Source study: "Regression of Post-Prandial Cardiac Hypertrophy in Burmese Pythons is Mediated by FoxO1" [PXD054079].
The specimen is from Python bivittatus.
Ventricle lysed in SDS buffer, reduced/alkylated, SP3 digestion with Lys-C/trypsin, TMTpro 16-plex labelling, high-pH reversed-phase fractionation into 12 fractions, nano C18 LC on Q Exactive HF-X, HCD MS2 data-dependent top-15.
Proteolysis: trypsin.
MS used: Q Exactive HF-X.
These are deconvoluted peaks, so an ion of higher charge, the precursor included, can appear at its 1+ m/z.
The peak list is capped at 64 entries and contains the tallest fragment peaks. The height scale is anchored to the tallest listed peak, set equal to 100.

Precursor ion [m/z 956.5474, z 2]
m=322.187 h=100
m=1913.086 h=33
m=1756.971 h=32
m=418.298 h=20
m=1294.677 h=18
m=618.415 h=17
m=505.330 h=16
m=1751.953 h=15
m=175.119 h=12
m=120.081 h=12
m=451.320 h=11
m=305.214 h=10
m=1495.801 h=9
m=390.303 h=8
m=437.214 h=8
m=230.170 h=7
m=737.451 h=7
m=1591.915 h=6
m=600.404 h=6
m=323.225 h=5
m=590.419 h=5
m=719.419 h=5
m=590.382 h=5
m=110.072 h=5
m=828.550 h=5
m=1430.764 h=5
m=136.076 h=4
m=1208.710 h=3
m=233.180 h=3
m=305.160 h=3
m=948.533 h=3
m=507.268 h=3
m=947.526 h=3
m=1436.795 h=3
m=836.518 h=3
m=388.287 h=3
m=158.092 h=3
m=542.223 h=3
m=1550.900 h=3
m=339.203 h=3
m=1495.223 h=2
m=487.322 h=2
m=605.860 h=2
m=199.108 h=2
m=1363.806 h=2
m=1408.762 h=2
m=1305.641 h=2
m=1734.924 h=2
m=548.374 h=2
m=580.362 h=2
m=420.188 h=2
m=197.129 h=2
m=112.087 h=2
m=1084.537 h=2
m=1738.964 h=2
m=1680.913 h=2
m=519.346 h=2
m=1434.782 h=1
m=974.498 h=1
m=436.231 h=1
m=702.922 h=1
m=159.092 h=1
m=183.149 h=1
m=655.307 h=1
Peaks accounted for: immonium R-NH3 = 112.087, immonium F = 120.081, y1-NH3 = 158.092, y1 = 175.119, y2-NH3 = 305.160, whole tag = 305.214, y2 = 322.187, internal PIQ = 339.203, a1 = 390.303, b1 = 418.298, y3-NH3 = 420.188, y3 = 437.214, b2-H2O = 487.322, b2 = 505.330, a3 = 590.419, b3-H2O = 600.404, b3 = 618.415, b5 = 828.550, y9 = 1084.537, y11 = 1294.677
Proposed peptide: (tmtpro)-ISLPIQTFSAIN(deam)FR 99%
Formula: C83[13C]7H143N19[15N]2O24
Monoisotopic mass: 1911.0790 Da
Mass error: +0.6 ppm
Backbone bonds with an ion: 7 of 13
From protein: Desmin (DES, A0A9F2KTA2)
Organism: Python bivittatus
Measured neutral mass: 1911.080 Da
Order not shown by the fragments: P4-I5, Q6-I11